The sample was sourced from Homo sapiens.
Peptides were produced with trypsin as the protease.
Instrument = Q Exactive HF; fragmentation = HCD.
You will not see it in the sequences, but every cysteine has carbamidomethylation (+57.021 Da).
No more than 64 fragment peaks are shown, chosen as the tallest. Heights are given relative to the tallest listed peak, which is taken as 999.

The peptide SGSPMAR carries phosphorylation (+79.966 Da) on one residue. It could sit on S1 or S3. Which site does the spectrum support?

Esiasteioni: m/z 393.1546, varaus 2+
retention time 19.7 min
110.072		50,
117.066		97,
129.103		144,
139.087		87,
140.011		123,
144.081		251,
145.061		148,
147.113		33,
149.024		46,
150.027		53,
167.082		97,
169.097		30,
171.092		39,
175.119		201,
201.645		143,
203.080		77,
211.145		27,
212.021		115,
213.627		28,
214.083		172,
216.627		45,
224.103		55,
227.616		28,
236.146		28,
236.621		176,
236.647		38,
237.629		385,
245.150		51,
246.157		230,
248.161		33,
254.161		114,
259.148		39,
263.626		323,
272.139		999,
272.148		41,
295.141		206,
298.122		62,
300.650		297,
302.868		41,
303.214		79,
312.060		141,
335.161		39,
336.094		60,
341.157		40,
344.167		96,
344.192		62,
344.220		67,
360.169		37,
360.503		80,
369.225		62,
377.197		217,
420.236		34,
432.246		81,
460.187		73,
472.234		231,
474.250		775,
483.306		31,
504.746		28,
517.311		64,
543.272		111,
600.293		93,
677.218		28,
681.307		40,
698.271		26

Localized to S3: SGS[Phospho]PMAR. There is a fit between b2 at 145.061 and y6 at 698.271 and S3, and none between b2 at 145.061 and y6 at 698.271 and S1.

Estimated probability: 99%
Fragment matches:
m/z 117.066: a2
m/z 145.061: b2
m/z 175.119: y1
m/z 214.083: b3-H3PO4
m/z 237.629: y4^2
m/z 246.157: y2
m/z 272.139: y5-H3PO4^2
m/z 300.650: y6-H3PO4^2
m/z 312.060: b3
m/z 344.167: parent-H3PO4^2
m/z 360.169: y3-NH3
m/z 377.197: y3
m/z 474.250: y4
m/z 543.272: y5-H3PO4
m/z 600.293: y6-H3PO4
m/z 698.271: y6